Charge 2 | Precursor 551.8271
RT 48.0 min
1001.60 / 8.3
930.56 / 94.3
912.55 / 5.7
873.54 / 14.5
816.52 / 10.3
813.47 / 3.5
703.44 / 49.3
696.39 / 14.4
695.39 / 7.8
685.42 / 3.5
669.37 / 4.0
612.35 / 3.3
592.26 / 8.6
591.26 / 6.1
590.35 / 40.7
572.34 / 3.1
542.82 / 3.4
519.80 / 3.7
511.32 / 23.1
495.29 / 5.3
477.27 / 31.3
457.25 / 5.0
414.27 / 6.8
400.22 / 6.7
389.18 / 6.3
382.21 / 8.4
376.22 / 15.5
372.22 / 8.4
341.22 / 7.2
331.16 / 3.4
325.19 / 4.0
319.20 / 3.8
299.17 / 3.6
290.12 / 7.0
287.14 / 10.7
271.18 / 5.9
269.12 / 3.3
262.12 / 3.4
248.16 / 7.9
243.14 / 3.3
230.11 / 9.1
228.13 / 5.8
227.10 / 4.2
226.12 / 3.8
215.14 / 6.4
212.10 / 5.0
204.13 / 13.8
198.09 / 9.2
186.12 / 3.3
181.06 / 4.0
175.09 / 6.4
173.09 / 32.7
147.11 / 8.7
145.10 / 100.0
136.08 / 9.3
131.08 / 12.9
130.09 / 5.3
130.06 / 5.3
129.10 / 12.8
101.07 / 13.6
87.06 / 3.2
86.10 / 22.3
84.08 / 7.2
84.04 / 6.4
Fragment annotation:
147.11 y1
248.16 y2
319.20 y3
376.22 y4
477.27 y5
590.35 y6
703.44 y7
816.52 y8
873.54 y9
930.56 y10
1001.60 y11
173.09 b2
230.11 b3
287.14 b4
400.22 b5
129.10 y1-H2O
130.09 y1-NH3
572.34 y6-H2O
685.42 y7-H2O
912.55 y10-H2O
212.10 b3-H2O
269.12 b4-H2O
382.21 b5-H2O
495.29 b6-H2O
145.10 a2
372.22 a5
542.82 p-H2O++
215.14 int(LT)
228.13 int(GGL)
299.17 int(AGGL)
331.16 int(TGAT)
341.22 int(GGLL)
84.08 immonium K-NH3
86.10 immonium L/I
First choice: TAGGLLLTGATK [very high, 99%]
Mass error: +0.2 ppm
Share of listed intensity explained: 73%
Backbone bonds with an ion: 11 of 11
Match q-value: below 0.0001
Source protein: 20 kDa chaperonin, chloroplastic (KIW84_040675, A0A9D4X7V9)
Location: 178-189
Measured neutral mass: 1101.640 Da

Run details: Biological source: Lathyrus oleraceus. Sample details: material: chloroplast membrane fraction; extract: sucrose gradient membrane fraction, in-gel tryptic digest. The peptides come from proteins digested with trypsin. Data were collected on Orbitrap Eclipse.